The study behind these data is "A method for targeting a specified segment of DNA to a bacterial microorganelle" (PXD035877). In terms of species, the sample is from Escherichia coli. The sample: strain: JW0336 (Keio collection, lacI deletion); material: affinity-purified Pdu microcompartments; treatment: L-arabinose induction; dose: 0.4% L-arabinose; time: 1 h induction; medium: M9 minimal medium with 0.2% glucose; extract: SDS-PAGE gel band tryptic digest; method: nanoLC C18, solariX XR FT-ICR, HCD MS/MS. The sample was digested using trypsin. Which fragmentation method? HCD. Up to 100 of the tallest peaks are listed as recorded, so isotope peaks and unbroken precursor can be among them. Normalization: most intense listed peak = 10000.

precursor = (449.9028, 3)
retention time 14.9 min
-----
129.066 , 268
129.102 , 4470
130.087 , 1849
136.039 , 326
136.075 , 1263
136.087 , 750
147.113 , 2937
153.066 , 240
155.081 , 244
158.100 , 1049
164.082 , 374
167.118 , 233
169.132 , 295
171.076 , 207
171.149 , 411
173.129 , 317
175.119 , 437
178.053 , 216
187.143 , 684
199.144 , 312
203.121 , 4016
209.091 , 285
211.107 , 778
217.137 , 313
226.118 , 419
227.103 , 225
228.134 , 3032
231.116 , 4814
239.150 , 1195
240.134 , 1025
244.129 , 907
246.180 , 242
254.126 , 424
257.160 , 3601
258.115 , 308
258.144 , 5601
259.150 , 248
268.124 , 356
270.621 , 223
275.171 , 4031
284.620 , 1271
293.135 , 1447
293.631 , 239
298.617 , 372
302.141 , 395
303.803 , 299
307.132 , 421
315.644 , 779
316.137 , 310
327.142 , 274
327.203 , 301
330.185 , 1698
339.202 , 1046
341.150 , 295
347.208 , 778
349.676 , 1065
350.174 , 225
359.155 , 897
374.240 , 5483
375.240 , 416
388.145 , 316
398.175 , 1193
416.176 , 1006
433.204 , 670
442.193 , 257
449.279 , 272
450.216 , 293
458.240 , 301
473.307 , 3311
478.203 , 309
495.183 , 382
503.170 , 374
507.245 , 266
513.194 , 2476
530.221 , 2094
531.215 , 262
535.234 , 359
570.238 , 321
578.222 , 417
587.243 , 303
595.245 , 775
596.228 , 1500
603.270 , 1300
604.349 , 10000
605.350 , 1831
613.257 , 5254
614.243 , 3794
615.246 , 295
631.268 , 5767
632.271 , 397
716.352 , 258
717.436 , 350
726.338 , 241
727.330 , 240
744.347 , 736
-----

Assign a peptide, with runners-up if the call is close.
  KDDGNTIMVVQK (99%)

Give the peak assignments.
604.349 y5, 631.268 b6, 258.144 y2-17, 374.240 y3, 613.257 b6-18, 231.116 MV internal, 129.102 y1-18, 275.171 y2, 203.121 MV-28 internal, 614.243 b6-17, 257.160 y2-18, 473.307 y4, 228.134 VQ internal, 147.113 y1, 513.194 b5-17, 530.221 b5, 130.087 y1-17, 605.350 y5 iso1, 330.185 MVV internal, 603.270 a6, 416.176 b4, 244.129 b2, 359.155 b3, 744.347 b7, 307.132 b6-18^2+, 226.118 b2-18, 375.240 y3 iso1, 171.149 VV-28 internal, 632.271 b6 iso1, 717.436 y6, 388.145 DGNT internal, 199.144 VV internal, 316.137 b6^2+, 327.203 VVQ internal, 458.240 MVVQ internal, 615.246 b6-17 iso1, 716.352 a7, 259.150 y2-17 iso1, 726.338 b7-18, 727.330 b7-17, 227.103 b2-17, 171.076 b3-18^2+

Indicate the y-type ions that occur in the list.
y1, y2, y3, y4, y5 and y6.